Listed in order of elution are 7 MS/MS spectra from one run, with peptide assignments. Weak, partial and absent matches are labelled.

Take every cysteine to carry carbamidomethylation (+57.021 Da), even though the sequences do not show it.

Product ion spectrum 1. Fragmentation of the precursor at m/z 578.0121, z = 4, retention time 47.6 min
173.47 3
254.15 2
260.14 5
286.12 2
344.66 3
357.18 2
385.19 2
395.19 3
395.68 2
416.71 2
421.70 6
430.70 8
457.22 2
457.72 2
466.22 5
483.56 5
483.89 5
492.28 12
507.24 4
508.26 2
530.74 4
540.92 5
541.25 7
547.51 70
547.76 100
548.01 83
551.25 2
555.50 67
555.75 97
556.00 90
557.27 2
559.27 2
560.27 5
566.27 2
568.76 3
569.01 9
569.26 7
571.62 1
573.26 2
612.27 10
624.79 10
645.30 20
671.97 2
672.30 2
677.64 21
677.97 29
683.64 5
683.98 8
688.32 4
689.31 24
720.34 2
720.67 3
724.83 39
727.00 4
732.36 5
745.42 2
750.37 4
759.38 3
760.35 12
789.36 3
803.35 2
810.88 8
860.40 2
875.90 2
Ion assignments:
m/z 260.14: b2
m/z 344.66: b6++
m/z 395.19: b7++
m/z 421.70: b8-H2O++
m/z 430.70: b8++
m/z 457.22: b9-H2O++
m/z 457.72: b9-H2O++ isotope
m/z 466.22: b9++
m/z 483.56: y12+++
m/z 483.89: y12+++ isotope
m/z 507.24: y13+++
m/z 530.74: b10++
m/z 540.92: y14+++
m/z 541.25: y14+++ isotope
m/z 559.27: b5
m/z 560.27: y9++
m/z 573.26: parent-H2O++++
m/z 624.79: y10++
m/z 683.64: y18+++
m/z 683.98: y18+++ isotope
m/z 688.32: b6
m/z 689.31: y11++
m/z 724.83: y12++
m/z 760.35: y13++
m/z 789.36: b7
m/z 810.88: y14++
m/z 860.40: b8
Suggested sequence: MKPAMETAAEENTEQSQERK as its M+1 isotope, 0.25

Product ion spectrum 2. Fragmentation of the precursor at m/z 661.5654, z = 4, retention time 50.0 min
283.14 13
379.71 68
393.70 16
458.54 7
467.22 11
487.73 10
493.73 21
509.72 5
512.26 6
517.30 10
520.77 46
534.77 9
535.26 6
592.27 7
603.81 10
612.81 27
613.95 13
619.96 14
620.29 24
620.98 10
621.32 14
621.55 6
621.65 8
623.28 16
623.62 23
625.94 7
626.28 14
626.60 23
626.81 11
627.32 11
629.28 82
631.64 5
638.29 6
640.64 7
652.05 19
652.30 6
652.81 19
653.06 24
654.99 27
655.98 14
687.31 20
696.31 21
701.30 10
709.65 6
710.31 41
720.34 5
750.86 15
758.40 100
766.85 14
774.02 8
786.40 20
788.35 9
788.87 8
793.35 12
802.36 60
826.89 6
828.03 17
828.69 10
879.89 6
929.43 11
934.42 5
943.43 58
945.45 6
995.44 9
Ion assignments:
m/z 283.14: internal PGQ
m/z 379.71: y8++
m/z 467.22: internal PSPGQ
m/z 487.73: b11++
m/z 512.26: y11-NH3++
m/z 517.30: y5
m/z 520.77: y11++
m/z 603.81: y13-H2O++
m/z 612.81: y13++
m/z 629.28: b21+++
m/z 701.30: b16-H2O++
m/z 709.65: b24+++
m/z 710.31: b16++
m/z 758.40: y8
m/z 793.35: b18-H2O++
m/z 802.36: b18++
m/z 826.89: y18-NH3++
m/z 934.42: b21-H2O++
m/z 943.43: b21++
Suggested sequence: GAHAHSGPTSAGSSS(fo)VPSPGQPGSPSVSK, 0.10; else GAHAHSGPTSAGSS(fo)SVPSPGQPGSPSVSK, 0.10; else GAHAHSGPTSAGS(fo)SSVPSPGQPGSPSVSK, 0.10
The peaks do not settle the modification site.

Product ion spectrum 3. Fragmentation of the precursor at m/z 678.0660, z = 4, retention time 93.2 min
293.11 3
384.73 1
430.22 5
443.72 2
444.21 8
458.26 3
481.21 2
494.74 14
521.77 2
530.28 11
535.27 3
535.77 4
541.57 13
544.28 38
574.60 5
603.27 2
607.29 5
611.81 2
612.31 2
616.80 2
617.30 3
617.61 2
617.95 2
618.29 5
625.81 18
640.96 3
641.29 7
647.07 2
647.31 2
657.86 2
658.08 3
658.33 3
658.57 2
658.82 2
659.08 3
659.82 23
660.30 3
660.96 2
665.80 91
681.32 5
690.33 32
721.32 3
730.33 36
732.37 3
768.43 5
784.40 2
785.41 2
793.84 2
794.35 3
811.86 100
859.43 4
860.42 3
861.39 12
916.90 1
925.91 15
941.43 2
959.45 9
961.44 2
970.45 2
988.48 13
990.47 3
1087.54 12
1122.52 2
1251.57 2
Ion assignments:
m/z 293.11: internal YE
m/z 430.22: b7++
m/z 443.72: y8++
m/z 444.21: y11+++
m/z 458.26: b4
m/z 494.74: b8++
m/z 535.27: b9-H2O++
m/z 535.77: b9-NH3++
m/z 541.57: y13+++
m/z 544.28: b9++
m/z 574.60: y14+++
m/z 616.80: b10-H2O++
m/z 617.30: b10-H2O++ isotope
m/z 617.61: y15+++
m/z 618.29: b5
m/z 625.81: b10++
m/z 660.30: y16+++
m/z 665.80: y11++
m/z 681.32: b11-H2O++
m/z 690.33: b11++
m/z 721.32: y12-H2O++
m/z 730.33: y12++
m/z 732.37: y6
m/z 794.35: y19+++
m/z 811.86: y13++
m/z 859.43: b7
m/z 861.39: y14++
m/z 916.90: y15-H2O++
m/z 925.91: y15++
m/z 988.48: b8
m/z 1087.54: b9
Suggested sequence: KLSECLQEVYEPEW(diox)PGRDEANK, 0.85
Calculated monoisotopic mass: 2708.2388 Da; Explained intensity: 80%; Bonds covered: 11 of 21; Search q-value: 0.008; Protein: Myc box-dependent-interacting protein 1 (Bin1, O08539); Protein's organism: Mus musculus

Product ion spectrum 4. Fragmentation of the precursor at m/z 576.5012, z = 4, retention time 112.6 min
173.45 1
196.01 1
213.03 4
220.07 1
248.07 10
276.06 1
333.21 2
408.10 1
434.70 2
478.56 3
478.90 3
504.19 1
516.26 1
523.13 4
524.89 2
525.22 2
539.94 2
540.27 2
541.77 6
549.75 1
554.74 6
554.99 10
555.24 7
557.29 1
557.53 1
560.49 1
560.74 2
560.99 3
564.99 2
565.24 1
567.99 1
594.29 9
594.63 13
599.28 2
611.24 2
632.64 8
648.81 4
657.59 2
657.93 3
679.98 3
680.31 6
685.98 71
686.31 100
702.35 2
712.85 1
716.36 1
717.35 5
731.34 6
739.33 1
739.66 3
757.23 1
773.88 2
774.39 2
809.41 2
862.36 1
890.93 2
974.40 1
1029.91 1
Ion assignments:
m/z 220.07: a2
m/z 248.07: b2
m/z 276.06: internal CD
m/z 333.21: y3
m/z 408.10: b3
m/z 434.70: y7++
m/z 478.56: y12+++
m/z 478.90: y12+++ isotope
m/z 504.19: b8++
m/z 516.26: y13+++
m/z 523.13: b4
m/z 524.89: b13+++
m/z 525.22: b13+++ isotope
m/z 539.94: y14+++
m/z 540.27: y14+++ isotope
m/z 541.77: y9++
m/z 554.74: y18++++
m/z 554.99: y18++++ isotope
m/z 555.24: y18++++ 2nd isotope
m/z 594.29: y15+++
m/z 594.63: y15+++ isotope
m/z 599.28: y10++
m/z 611.24: b10++
m/z 632.64: y16+++
m/z 648.81: y11++
m/z 657.59: b16+++
m/z 657.93: b16+++ isotope
m/z 685.98: y17+++
m/z 686.31: y17+++ isotope
m/z 717.35: y12++
m/z 731.34: y6
m/z 757.23: b6
m/z 773.88: y13++
m/z 774.39: y13++ isotope
m/z 809.41: y14++
m/z 890.93: y15++
Suggested sequence: SCCDYALHVDITHWN(-nh3)DSVK, 0.70

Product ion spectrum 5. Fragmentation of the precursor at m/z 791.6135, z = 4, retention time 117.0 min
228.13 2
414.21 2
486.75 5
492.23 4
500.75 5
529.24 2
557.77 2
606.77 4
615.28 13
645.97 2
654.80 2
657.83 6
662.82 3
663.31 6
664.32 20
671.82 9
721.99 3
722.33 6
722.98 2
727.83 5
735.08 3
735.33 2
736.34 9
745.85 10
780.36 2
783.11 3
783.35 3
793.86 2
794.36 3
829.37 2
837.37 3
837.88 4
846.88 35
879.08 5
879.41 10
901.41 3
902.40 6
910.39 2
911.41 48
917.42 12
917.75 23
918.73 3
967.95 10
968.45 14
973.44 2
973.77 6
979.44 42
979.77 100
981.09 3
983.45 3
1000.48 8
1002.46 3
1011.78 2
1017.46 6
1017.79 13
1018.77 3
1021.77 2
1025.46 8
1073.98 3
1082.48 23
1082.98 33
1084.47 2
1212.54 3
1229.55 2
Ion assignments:
m/z 228.13: b2
m/z 414.21: b3
m/z 492.23: b8-NH3++
m/z 500.75: b8++
m/z 529.24: b4
m/z 557.77: b9++
m/z 606.77: b10-NH3++
m/z 615.28: b10++
m/z 662.82: b11-H2O++
m/z 663.31: b11-NH3++
m/z 664.32: y10++
m/z 671.82: b11++
m/z 721.99: y17+++
m/z 722.33: y17+++ isotope
m/z 727.83: b12-NH3++
m/z 736.34: b12++
m/z 745.85: y11++
m/z 780.36: y12-H2O++
m/z 793.86: b13++
m/z 794.36: b13++ isotope
m/z 837.37: b14++
m/z 837.88: y13-H2O++
m/z 846.88: y13++
m/z 879.08: y21+++
m/z 879.41: y21+++ isotope
m/z 902.40: y14-H2O++
m/z 910.39: b15-NH3++
m/z 911.41: y14++
m/z 917.42: y22+++
m/z 917.75: y22+++ isotope
m/z 967.95: y15++
m/z 968.45: y15++ isotope
m/z 979.44: y23+++
m/z 979.77: y23+++ isotope
m/z 983.45: b8-NH3
m/z 1000.48: b8
m/z 1017.46: y24+++
m/z 1017.79: y24+++ isotope
m/z 1025.46: y16++
m/z 1082.48: y17++
m/z 1082.98: y17++ isotope
m/z 1212.54: b10-NH3
m/z 1229.55: b10
Suggested sequence: LNWDDRTVNDLEDSYGQQW(kyn)TYEQRK, 0.75

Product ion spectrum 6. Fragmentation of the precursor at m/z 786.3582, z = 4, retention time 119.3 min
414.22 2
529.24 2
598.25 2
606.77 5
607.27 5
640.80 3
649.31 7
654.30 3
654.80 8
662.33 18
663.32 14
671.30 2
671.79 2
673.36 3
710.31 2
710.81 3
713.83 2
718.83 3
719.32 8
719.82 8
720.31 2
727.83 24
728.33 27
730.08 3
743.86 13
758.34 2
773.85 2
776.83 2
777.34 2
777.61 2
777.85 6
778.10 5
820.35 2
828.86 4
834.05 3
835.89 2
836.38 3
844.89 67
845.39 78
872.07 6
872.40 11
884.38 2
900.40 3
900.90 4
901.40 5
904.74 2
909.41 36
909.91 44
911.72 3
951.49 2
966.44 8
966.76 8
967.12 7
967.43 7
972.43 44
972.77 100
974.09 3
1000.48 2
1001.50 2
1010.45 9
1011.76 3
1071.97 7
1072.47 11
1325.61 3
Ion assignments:
m/z 414.22: b3
m/z 529.24: b4
m/z 598.25: b10-NH3++
m/z 606.77: b10++
m/z 607.27: b10++ isotope
m/z 654.30: b11-H2O++
m/z 654.80: b11-NH3++
m/z 662.33: y10++
m/z 663.32: b11++
m/z 718.83: b12-H2O++
m/z 719.32: b12-NH3++
m/z 719.82: b12-NH3++ isotope
m/z 727.83: b12++
m/z 728.33: b12++ isotope
m/z 743.86: y11++
m/z 776.83: b13-NH3++
m/z 820.35: b14-NH3++
m/z 828.86: b14++
m/z 835.89: y13-H2O++
m/z 836.38: y13-NH3++
m/z 844.89: y13++
m/z 845.39: y13++ isotope
m/z 872.07: y21+++
m/z 884.38: b7-NH3
m/z 900.40: y14-H2O++
m/z 900.90: y14-NH3++
m/z 901.40: b7
m/z 909.41: y14++
m/z 909.91: y14++ isotope
m/z 972.43: y23+++
m/z 972.77: y23+++ isotope
m/z 1000.48: b8
m/z 1010.45: y24+++
m/z 1071.97: y17++
m/z 1072.47: y17++ isotope
m/z 1325.61: b11
Suggested sequence: LNWDDRTVN(-nh3)DLEDSYGQQWTYEQRK, 0.40

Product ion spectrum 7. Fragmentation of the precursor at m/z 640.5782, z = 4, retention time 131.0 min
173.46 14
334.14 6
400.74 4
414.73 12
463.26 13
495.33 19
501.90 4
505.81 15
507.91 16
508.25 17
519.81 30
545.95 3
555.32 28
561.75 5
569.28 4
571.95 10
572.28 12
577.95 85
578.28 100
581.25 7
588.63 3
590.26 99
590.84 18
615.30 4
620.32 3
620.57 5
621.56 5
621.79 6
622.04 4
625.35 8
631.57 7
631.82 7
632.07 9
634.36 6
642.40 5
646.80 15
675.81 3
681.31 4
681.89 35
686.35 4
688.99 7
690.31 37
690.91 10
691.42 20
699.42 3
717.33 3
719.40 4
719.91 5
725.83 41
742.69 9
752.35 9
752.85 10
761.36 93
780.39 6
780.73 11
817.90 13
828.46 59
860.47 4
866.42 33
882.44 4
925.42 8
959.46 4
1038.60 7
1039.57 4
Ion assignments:
m/z 334.14: internal FGE
m/z 414.73: b8++
m/z 463.26: b9++
m/z 495.33: b5
m/z 519.81: b10++
m/z 555.32: b11++
m/z 561.75: y9++
m/z 577.95: y16+++
m/z 578.28: y16+++ isotope
m/z 581.25: y10-H2O++
m/z 590.26: y10++
m/z 590.84: b12++
m/z 625.35: b13-H2O++
m/z 634.36: b13++
m/z 642.40: b6
m/z 646.80: y11++
m/z 681.31: y12-H2O++
m/z 681.89: b14-H2O++
m/z 688.99: y19+++
m/z 690.31: y12++
m/z 690.91: b14++
m/z 699.42: b7
m/z 717.33: y13-NH3++
m/z 719.40: b15++
m/z 719.91: b15++ isotope
m/z 725.83: y13++
m/z 752.35: y14-H2O++
m/z 752.85: y14-H2O++ isotope
m/z 761.36: y14++
m/z 817.90: y15++
m/z 828.46: b8
m/z 866.42: y16++
m/z 959.46: y18++
m/z 1038.60: b10
Suggested sequence: KGPLVFGEPIAASLGTDGTHYWS(fo)K, 0.15; else KGPLVFGEPIAASLGTDGT(fo)HYWSK, 0.10; else KGPLVFGEPIAASLGT(fo)DGTHYWSK, 0.10
The peaks do not settle the modification site.

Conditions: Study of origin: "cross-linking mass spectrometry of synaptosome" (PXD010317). Origin (species): Mus musculus. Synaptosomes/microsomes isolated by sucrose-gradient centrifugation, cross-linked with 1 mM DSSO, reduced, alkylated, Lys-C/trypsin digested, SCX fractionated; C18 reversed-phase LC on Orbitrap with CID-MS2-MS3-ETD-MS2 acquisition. Experimental condition: run type: fraction series; strain: C57BL/6; material: hippocampus; extract: synaptosome fraction; treatment: DSSO cross-linking; fraction: SCX fraction 18. The peptides come from proteins digested with trypsin. The measurements used LTQ Orbitrap Elite as the mass spectrometer and CID for fragmentation.